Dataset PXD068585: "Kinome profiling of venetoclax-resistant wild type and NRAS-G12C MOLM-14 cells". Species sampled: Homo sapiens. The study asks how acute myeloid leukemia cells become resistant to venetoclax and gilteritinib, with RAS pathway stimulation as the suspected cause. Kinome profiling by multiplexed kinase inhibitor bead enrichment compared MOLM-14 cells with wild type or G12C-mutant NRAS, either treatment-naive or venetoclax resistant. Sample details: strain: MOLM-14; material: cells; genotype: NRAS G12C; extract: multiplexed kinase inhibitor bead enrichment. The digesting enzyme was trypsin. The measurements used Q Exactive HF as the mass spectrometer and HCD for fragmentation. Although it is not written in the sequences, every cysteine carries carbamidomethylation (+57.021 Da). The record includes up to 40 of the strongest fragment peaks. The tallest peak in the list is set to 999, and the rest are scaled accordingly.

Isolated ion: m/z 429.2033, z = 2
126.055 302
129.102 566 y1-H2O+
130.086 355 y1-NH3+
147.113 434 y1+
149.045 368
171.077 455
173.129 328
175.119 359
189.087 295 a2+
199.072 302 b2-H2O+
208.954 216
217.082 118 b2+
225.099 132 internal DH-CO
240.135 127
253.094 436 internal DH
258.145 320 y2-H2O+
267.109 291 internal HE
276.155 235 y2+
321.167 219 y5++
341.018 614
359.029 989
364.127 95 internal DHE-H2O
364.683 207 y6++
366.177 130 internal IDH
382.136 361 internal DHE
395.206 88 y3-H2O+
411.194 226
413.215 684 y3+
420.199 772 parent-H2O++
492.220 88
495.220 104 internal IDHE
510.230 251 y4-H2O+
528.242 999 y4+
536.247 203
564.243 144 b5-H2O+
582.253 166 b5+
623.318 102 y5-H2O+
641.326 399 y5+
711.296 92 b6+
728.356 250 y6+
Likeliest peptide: ESIDHEK
Probability correct: 99%
Modified residues: none | Elemental formula: C35H56N10O15 | Precursor error: -0.7 ppm | Share of listed intensity explained: 67% | Bond coverage: 6 of 6 | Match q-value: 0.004 | From protein: Ribosomal protein S6 kinase alpha-3 (RPS6KA3, P51812) | Species: Homo sapiens